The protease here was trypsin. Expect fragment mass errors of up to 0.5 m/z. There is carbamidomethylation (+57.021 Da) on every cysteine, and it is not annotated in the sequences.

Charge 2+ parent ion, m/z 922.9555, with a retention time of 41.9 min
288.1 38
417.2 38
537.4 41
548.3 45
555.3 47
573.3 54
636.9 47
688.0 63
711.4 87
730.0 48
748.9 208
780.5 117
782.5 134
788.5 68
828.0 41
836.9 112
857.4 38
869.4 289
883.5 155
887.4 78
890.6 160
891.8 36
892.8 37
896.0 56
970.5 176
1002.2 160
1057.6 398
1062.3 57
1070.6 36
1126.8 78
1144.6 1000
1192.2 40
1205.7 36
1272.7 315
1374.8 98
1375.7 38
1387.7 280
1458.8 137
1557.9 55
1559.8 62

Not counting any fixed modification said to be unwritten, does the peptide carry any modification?
No modification to report.

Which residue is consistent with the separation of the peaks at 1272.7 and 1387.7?
The spacing of 115.0 matches aspartate (D), whose residue mass is 115.0.

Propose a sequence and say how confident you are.
ATLTADKSSSTAYMELR (confidence 99%)

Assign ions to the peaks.
288.1 is y(2) +LR | 417.2 is y(3) +E | 548.3 is y(4) +M | 711.4 is y(5) +Y | 782.5 is y(6) +A | 883.5 is y(7) +T | 970.5 is y(8) +S | 1057.6 is y(9) +S | 1144.6 is y(10) +S | 1272.7 is y(11) +K | 636.9 is y(11)^2 | 1387.7 is y(12) +D | 1458.8 is y(13) +A | 730.0 is y(13)^2 | 1559.8 is y(14) +T | 780.5 is y(14)^2 | 836.9 is y(15)^2 +L | 887.4 is y(16)^2 +T | 573.3 is b(6) | 788.5 is b(8) +KS | 1557.9 is b(15) | 828.0 is y(15)-H2O^2 | 555.3 is b(6)-H2O | 857.4 is b(9)-H2O

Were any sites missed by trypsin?
1 (after K7).

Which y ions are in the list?
y2, y3, y4, y5, y6, y7, y8, y9, y10, y11, y12, y13, y14, y15 and y16.

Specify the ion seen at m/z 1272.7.
m/z 1272.7 is assigned as y(11), that is, the last 11 residues (KSSSTAYMELR), charge 1+.